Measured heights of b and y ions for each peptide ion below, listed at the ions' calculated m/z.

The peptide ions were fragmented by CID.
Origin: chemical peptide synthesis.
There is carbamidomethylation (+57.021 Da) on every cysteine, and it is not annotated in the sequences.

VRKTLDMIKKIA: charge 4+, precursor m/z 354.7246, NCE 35
128.762/8.0 b3+++
192.640/14.0 b3++
203.139/3.0 y2
230.168/2.0 y4++
235.156/3.0 y6+++
243.163/7.0 b4++
256.177/7.0 b2
273.498/2.0 y7+++
286.710/4.0 y5++
299.705/4.0 b5++
311.193/5.0 y8+++
319.857/4.0 b8+++
331.234/10.0 y3
344.876/49.0 y9+++
357.219/2.0 b6++
384.272/73.0 b3
387.574/2.0 y10+++
405.253/21.0 b10+++
409.744/29.0 y7++
422.739/14.0 b7++
439.608/12.0 y11+++
442.948/57.0 b11+++
459.329/25.0 y4
466.286/100.0 y8++
479.281/6.0 b8++
485.319/2.0 b4
516.810/7.0 y9++
543.329/3.0 b9++
572.413/9.0 y5
580.857/1.0 y10++
598.404/3.0 b5
607.376/4.0 b10++
703.453/2.0 y6
713.430/2.0 b6

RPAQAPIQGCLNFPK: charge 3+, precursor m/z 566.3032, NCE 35
227.132/5.2 b4++
244.166/9.4 y2
254.161/4.2 b2
262.651/5.2 b5++
309.684/1.0 y5++
311.177/38.6 b6++
325.198/2.1 b3
367.719/12.5 b7++
389.699/7.3 y6++
391.234/8.3 y3
418.210/14.6 y7++
431.748/95.8 b8++
453.257/13.5 b4
460.259/28.1 b9++
482.239/45.8 y8++
505.277/13.5 y4
524.294/41.7 b5
538.781/51.0 y9++
540.274/24.0 b10++
587.308/21.9 y10++
596.816/11.5 b11++
618.361/17.7 y5
621.347/4.2 b6
622.826/7.3 y11++
653.838/14.6 b12++
686.856/6.2 y12++
722.374/7.3 y13++
727.372/100.0 b13++
734.431/57.3 b7
770.901/3.1 y14++
775.898/8.3 b14++
778.392/11.5 y6
835.413/69.8 y7
862.489/9.4 b8
919.511/4.2 b9
963.472/17.7 y8
1076.556/2.1 y9

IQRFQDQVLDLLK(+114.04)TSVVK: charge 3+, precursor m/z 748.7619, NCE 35
242.150/7.0 b2
246.181/9.0 y2
267.168/2.0 y5++
273.163/1.0 b4++
337.193/2.0 b5++
345.250/10.0 y3
388.237/6.0 y6++
394.706/3.0 b6++
398.251/9.0 b3
432.282/28.0 y4
444.779/13.0 y7++
458.735/12.0 b7++
501.321/31.0 y8++
508.270/30.0 b8++
533.329/66.0 y5
545.319/9.0 b4
558.835/21.0 y9++
564.812/15.0 b9++
615.377/19.0 y10++
622.325/93.0 b10++
664.911/14.0 y11++
673.378/28.0 b5
678.867/47.0 b11++
728.940/19.0 y12++
735.409/10.0 b12++
775.467/100.0 y6
786.454/10.0 y13++
788.405/33.0 b6
850.483/12.0 y14++
856.478/18.0 b13++
888.551/63.0 y7
907.002/21.0 b14++
916.464/28.0 b7
924.017/13.0 y15++
950.518/15.0 b15++
1000.052/31.0 b16++
1001.635/38.0 y8
1002.068/23.0 y16++
1015.532/38.0 b8
1049.586/30.0 b17++
1066.097/8.0 y17++
1116.662/43.0 y9
1128.616/27.0 b9
1229.746/20.0 y10
1243.643/21.0 b10
1328.815/2.0 y11
1356.727/14.0 b11
1469.811/15.0 b12

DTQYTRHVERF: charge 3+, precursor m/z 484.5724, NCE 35
217.082/5.0 b2
322.187/3.0 y2
344.182/4.0 y5++
345.140/3.0 b3
383.180/4.0 b6++
422.233/8.0 y6++
451.230/19.0 y3
472.757/19.0 y7++
501.244/3.0 b8++
508.204/1.0 b4
550.298/10.0 y4
554.288/100.0 y8++
565.765/2.0 b9++
609.251/18.0 b5
618.318/59.0 y9++
643.815/1.0 b10++
668.841/4.0 y10++
687.357/7.0 y5
765.353/2.0 b6
902.411/1.0 b7

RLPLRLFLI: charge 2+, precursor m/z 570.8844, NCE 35
240.668/2.0 b4++
245.186/26.0 y2
270.192/10.0 b2
318.719/31.0 b5++
331.223/1.0 y5++
367.245/25.0 b3
375.261/16.0 b6++
387.765/1.0 y6++
392.254/4.0 y3
436.292/19.0 y7++
448.795/42.0 b7++
480.329/15.0 b4
492.834/17.0 y8++
505.338/100.0 y4
636.430/3.0 b5
661.440/5.0 y5
749.514/3.0 b6
774.524/2.0 y6
871.576/80.0 y7
896.583/12.0 b7
984.660/44.0 y8
1009.667/4.0 b8

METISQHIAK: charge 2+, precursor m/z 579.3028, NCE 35
218.150/8.0 y2
261.090/26.0 b2
331.234/8.0 y3
342.195/2.0 y6++
362.138/22.0 b3
398.737/2.0 y7++
449.261/45.0 y8++
468.293/17.0 y4
475.222/4.0 b4
506.250/2.0 b9++
513.783/13.0 y9++
562.254/19.0 b5
596.352/11.0 y5
683.383/100.0 y6
690.313/2.0 b6
796.468/35.0 y7
827.372/8.0 b7
897.515/80.0 y8
940.456/20.0 b8
1011.493/16.0 b9
1026.558/10.0 y9

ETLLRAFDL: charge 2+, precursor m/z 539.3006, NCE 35
231.098/6.5 b2
247.129/88.7 y2
344.182/6.5 b3
394.197/32.3 y3
424.255/17.7 y7++
457.266/9.7 b4
465.234/48.4 y4
473.753/53.2 b8++
474.779/3.2 y8++
613.367/16.1 b5
621.336/100.0 y5
684.404/16.1 b6
734.420/35.5 y6
831.472/50.0 b7
847.504/29.0 y7
946.499/17.7 b8

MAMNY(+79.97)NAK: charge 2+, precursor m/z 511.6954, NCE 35
147.113/2.0 y1
203.085/28.0 b2
218.150/4.0 y2
288.115/1.0 y4++
332.193/5.0 y3
334.125/8.0 b3
345.136/4.0 y5++
410.657/78.0 y6++
446.175/23.0 y7++
448.168/15.0 b4
575.223/13.0 y4
689.265/57.0 y5
691.198/6.0 b5
805.241/3.0 b6
820.306/100.0 y6
876.278/10.0 b7
891.343/37.0 y7

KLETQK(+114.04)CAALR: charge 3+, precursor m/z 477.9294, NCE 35
175.119/8.0 y1
215.642/1.0 y4++
242.186/6.0 b2
288.203/12.0 y2
295.658/9.0 y5++
359.240/43.0 y3
371.229/24.0 b3
416.727/45.0 y6++
421.740/35.0 b6++
430.277/75.0 y4
472.277/100.0 b4
501.755/10.0 b7++
531.280/42.0 y8++
537.274/11.0 b8++
572.793/7.0 b9++
590.308/86.0 y5
595.801/12.0 y9++
600.335/23.0 b5
629.335/5.0 b10++
652.343/47.0 y10++
832.446/9.0 y6
842.473/2.0 b6

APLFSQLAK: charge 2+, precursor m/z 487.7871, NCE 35
147.113/3.0 y1
169.097/9.0 b2
218.150/3.0 y2
282.181/8.0 b3
331.234/2.0 y3
403.742/14.0 y7++
429.250/9.0 b4
452.269/100.0 y8++
459.293/21.0 y4
516.282/3.0 b5
546.325/27.0 y5
644.340/3.0 b6
693.393/41.0 y6
757.424/3.0 b7
806.477/32.0 y7
828.461/6.0 b8